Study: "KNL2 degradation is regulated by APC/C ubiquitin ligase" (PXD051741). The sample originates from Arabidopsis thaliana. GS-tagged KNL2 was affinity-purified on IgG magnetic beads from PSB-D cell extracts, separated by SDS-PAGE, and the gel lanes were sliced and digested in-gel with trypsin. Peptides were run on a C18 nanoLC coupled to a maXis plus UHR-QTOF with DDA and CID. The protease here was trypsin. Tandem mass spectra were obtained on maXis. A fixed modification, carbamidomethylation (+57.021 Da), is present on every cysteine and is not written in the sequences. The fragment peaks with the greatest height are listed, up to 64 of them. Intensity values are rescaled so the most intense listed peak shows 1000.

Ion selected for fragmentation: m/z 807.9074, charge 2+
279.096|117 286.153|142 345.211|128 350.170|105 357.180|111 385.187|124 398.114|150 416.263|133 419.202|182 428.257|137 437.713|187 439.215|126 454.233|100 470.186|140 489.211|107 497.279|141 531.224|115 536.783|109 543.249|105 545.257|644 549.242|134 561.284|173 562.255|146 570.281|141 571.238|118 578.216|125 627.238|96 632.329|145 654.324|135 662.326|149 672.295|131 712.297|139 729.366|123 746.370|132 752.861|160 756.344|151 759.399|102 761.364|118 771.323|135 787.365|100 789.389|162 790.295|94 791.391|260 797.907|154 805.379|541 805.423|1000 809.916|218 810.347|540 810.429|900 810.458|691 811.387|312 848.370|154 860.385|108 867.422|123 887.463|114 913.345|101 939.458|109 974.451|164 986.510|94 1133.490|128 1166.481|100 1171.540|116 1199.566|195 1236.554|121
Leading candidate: REEAIEVENELGAR - 60%
Measured neutral mass: 1613.800 Da
Ions assigned: b10 1199.566, b2 286.153, y4 416.263, y8 887.463, b8-17 939.458